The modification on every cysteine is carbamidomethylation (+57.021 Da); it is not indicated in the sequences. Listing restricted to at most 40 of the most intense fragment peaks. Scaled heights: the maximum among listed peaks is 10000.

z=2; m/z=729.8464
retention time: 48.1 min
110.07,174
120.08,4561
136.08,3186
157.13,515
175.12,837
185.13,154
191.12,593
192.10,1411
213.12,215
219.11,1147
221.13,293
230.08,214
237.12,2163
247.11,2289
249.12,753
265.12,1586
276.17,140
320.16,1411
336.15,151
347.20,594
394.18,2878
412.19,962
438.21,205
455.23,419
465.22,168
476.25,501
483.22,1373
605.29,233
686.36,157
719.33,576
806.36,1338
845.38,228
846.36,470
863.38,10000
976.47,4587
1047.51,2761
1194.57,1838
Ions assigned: 120.08 immonium F, 136.08 immonium Y, 157.13 int. AI-CO, 175.12 y1, 185.13 int. AI, 191.12 int. FA-CO, 219.11 int. FA, 221.13 int. TF-CO, 237.12 a2, 247.11 b2-H2O, 249.12 int. TF, 265.12 b2, 276.17 y2, 320.16 int. TFA, 347.20 y3, 394.18 b3-H2O, 412.19 b3, 455.23 a4, 465.22 b4-H2O, 476.25 y4, 483.22 b4, 605.29 y5, 719.33 y6, 806.36 y7, 845.38 y8-H2O, 846.36 y8-NH3, 863.38 y8, 976.47 y9, 1047.51 y10, 1194.57 y11
Peptide call: YTFAIGSNEEATR (99%)
Intensity explained: 95%; Bond coverage: 11 of 12; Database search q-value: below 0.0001; Residues whose order the peaks leave open: Y1-T2

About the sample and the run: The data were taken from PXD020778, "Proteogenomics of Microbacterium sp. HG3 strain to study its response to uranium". Sampled organism(s): Microbacterium sp. Experimental condition: strain: HG3. Enzyme used for proteolysis: trypsin. Analysis was carried out on Q Exactive HF.